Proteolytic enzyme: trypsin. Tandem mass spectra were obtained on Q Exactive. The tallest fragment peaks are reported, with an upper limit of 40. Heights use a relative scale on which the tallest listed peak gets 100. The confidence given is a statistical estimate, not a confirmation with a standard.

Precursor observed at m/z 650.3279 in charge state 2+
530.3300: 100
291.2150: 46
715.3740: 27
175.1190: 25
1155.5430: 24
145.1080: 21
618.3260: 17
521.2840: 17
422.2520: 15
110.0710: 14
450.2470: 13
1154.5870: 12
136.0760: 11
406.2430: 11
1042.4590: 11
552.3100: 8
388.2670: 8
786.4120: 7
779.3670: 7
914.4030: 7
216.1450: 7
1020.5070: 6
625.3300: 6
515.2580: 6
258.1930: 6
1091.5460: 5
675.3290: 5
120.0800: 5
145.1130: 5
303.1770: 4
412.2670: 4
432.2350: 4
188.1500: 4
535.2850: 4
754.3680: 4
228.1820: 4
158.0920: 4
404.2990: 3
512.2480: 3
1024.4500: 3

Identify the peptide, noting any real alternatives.
  (+144.10)-LQC(+57.02)ELYSSR [confident, 98%]

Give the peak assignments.
136.0760 (Y immonium); 145.1080 (cleaved tag); 158.0920 (y1-NH3); 175.1190 (y1); 258.1930 (b1); 512.2480 (y4); 625.3300 (y5); 675.3290 (b4); 754.3680 (y6); 914.4030 (y7); 1024.4500 (y8-H2O); 1042.4590 (y8)
Likely also present: (+144.10)-ASFAPM(+15.99)EDK(+144.10) [z=2] - 291.2150 (y1); 303.1770 (b2); 406.2430 (y2); 450.2470 (b3); 521.2840 (b4); 535.2850 (y3); 779.3670 (y5)